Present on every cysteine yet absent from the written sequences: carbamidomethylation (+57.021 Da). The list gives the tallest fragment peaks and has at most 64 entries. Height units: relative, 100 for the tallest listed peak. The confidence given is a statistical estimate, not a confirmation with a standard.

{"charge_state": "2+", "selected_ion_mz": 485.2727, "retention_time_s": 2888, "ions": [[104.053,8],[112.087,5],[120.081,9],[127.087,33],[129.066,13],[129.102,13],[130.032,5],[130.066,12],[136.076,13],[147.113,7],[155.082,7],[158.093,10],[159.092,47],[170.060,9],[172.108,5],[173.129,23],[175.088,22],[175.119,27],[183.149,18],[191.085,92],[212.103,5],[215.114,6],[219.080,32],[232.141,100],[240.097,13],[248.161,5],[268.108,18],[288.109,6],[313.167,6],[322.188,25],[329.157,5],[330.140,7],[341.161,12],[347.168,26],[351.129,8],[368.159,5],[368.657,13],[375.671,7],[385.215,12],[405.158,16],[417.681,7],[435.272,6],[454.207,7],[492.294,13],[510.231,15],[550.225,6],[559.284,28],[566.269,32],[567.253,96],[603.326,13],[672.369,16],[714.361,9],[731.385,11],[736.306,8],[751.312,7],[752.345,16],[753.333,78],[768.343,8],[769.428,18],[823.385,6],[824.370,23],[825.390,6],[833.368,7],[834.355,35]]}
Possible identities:
- TVPLGETPR (fairly high, 90%)
Mods: none | Calculated mass: 968.5291 Da | Precursor mass error: +1.8 ppm | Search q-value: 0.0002 | Protein's organism: Bombyx mori | Observed mass: 968.531 Da
Annotation:
m/z 175.119: y1
m/z 559.284: y5
m/z 672.369: y6
m/z 769.428: y7
m/z 385.215: y7++
m/z 158.093: y1-NH3
m/z 173.129: a2
m/z 112.087: Imm-R-NH3

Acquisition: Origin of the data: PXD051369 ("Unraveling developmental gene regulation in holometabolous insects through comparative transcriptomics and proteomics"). Sample source (organism): Bombyx mori. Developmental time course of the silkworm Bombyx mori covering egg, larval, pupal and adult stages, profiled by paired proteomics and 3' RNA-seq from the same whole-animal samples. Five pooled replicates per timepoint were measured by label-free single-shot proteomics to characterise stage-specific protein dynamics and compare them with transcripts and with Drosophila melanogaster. Cleaved with trypsin. Instrument: Orbitrap Exploris 480, HCD.